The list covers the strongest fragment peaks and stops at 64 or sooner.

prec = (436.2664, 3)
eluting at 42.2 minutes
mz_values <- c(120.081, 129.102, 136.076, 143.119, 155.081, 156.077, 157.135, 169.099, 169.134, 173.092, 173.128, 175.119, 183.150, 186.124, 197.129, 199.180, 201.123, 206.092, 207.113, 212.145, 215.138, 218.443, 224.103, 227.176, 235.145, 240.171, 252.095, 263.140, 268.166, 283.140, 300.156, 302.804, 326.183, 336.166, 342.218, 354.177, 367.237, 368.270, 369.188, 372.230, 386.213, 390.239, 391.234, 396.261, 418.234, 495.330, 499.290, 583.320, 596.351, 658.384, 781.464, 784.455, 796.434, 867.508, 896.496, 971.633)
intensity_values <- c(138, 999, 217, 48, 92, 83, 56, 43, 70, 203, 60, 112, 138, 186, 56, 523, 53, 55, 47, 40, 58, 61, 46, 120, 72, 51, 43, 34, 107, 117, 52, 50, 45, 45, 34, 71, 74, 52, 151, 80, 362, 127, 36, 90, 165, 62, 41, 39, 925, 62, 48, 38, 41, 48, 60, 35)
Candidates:
1. LIIADGKPLPGGR [70%]
2. LILADGKPLPGGR [25%]
Mass alone cannot separate the I and L versions.
Neutral mass: 1305.777 Da
Annotated peaks, assuming the first:
- 175.119: y1
- 386.213: y4
- 499.290: y5
- 596.351: y6
- 781.464: y8
- 391.234: y8++
- 896.496: y9
- 227.176: b2
- 369.188: y4-NH3
- 199.180: a2
- 268.166: internal LPG
- 300.156: internal IAD
- 396.261: internal GKPL

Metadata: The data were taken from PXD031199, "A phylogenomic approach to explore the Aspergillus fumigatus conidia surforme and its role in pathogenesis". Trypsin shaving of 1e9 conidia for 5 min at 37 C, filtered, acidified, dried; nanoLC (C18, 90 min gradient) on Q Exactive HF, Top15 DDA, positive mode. Experimental condition: material: conidial surface peptides (trypsin shaving); medium: potato dextrose agar. Proteolysis was carried out with trypsin. Mass spectrometer: Q Exactive HF.